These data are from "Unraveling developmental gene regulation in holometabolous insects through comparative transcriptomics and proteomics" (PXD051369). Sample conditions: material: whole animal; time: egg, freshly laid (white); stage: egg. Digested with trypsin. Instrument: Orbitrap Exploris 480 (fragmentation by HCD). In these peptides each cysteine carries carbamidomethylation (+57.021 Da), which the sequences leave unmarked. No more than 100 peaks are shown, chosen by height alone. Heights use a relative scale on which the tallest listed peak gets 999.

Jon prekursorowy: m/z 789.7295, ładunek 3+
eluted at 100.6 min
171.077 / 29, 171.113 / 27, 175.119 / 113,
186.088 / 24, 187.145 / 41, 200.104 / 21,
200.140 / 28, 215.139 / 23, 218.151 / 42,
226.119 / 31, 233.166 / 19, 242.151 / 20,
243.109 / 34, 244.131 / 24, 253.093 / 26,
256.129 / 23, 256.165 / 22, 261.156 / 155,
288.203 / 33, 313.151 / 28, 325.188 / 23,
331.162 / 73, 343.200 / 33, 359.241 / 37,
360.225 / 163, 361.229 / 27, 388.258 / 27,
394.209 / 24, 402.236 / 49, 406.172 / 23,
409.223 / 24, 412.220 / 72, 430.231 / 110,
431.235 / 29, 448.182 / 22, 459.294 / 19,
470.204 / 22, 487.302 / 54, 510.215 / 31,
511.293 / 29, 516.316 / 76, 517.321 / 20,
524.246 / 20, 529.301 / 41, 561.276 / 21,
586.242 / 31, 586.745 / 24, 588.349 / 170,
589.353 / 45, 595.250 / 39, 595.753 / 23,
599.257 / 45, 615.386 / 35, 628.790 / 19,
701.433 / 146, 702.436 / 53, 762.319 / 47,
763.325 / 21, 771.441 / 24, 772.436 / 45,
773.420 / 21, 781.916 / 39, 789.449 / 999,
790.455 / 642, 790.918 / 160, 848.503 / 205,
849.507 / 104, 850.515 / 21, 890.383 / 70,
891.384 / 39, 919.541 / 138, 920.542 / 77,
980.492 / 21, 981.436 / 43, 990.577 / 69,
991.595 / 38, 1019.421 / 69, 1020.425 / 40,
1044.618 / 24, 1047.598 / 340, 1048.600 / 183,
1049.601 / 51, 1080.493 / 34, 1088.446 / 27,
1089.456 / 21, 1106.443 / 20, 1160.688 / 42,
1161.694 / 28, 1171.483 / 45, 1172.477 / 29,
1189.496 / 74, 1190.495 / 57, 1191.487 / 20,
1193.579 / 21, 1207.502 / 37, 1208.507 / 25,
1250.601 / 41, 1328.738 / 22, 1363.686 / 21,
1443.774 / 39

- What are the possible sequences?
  {"GQFHEYQESTIGAAFLTQAIR": "99%"}

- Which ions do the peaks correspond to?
  175.119 is y1+, 288.203 is y2+, 359.241 is y3+, 487.302 is y4+, 588.349 is y5+, 701.433 is y6+, 848.503 is y7+, 919.541 is y8+, 990.577 is y9+, 1047.598 is y10+, 1160.688 is y11+, 186.088 is b2+, 599.257 is b5+, 762.319 is b6+, 890.383 is b7+, 1019.421 is b8+, 510.215 is b8++, 1207.502 is b10+, 1088.446 is b9-H2O+, 1189.496 is b10-H2O+, 595.250 is b10-H2O++, 171.113 is internal-IG, 187.145 is internal-TI-CO, 200.104 is internal-QA, 215.139 is internal-TI, 242.151 is internal-IGA, 325.188 is internal-LTQ-H2O, 343.200 is internal-LTQ, 589.353 is y5+ isotope, 595.753 is b10-H2O++ isotope, 702.436 is y6+ isotope, 763.325 is b6+ isotope, 849.507 is y7+ isotope, 850.515 is y7+ 2nd isotope, 891.384 is b7+ isotope, 920.542 is y8+ isotope, 1020.425 is b8+ isotope, 1048.600 is y10+ isotope, 1049.601 is y10+ 2nd isotope, 1089.456 is b9-H2O+ isotope, 1161.694 is y11+ isotope, 1190.495 is b10-H2O+ isotope, 1208.507 is b10+ isotope

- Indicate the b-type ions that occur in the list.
  b2, b5, b6, b7, b8 and b10.

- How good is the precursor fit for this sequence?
  Since the calculated m/z is 789.7291, the error works out to +0.5 ppm.

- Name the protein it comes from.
  small monomeric GTPase (733058, Q19N36), residues 45 to 65.

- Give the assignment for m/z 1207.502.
  It is b10+ at m/z 1207.502: the first 10 residues (GQFHEYQEST), charge 1+.